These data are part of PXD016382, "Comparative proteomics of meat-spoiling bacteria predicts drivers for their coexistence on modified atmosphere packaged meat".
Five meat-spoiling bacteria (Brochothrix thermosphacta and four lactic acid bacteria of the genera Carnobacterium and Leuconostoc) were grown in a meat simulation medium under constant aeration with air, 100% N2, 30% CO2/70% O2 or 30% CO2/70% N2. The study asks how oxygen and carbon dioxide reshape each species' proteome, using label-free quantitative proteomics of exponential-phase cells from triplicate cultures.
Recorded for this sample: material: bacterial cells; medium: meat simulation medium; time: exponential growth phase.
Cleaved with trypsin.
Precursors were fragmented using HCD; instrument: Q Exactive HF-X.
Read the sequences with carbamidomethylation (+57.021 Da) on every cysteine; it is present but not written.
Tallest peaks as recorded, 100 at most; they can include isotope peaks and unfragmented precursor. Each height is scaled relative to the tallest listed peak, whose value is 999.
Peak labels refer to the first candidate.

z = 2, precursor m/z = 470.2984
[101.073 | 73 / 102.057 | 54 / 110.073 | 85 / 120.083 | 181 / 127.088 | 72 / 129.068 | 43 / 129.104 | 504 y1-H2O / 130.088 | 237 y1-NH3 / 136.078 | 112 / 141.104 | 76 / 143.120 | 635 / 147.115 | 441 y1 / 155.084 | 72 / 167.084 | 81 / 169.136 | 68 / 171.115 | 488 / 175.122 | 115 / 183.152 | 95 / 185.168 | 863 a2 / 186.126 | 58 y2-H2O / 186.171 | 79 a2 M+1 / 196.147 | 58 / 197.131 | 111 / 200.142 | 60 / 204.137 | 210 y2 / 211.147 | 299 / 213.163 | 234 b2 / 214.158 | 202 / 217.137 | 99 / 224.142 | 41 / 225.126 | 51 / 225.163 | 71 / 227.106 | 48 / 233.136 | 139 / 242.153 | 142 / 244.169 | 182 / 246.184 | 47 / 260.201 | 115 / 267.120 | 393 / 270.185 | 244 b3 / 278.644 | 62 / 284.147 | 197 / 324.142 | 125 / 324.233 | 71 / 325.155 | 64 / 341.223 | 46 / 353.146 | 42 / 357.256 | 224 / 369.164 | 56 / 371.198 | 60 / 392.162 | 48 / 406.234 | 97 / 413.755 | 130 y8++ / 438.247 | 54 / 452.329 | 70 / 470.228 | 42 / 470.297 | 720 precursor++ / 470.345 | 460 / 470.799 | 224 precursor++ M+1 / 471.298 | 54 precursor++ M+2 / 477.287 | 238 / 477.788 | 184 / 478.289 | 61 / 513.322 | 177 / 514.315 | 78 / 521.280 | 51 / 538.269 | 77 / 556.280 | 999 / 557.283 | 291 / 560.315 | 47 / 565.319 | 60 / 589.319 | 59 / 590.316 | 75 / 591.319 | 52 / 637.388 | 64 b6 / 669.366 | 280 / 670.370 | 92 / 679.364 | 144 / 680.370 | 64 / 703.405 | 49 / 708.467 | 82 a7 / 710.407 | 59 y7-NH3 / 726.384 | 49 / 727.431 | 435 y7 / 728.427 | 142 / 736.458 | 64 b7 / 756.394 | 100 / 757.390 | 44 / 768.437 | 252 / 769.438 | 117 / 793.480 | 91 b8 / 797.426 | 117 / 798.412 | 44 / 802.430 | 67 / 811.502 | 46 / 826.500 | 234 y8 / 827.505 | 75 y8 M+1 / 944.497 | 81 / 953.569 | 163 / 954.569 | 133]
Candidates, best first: {"IVGRPNVGK": "secure, 99%"}
Monoisotopic mass: 938.5661 Da
Precursor error: +17.1 ppm
Intensity explained: 33%
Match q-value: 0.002
Precursor neutral mass: 938.582 Da
Peptide ends: one end was not made by the enzyme
Order taken from the database: R4-N6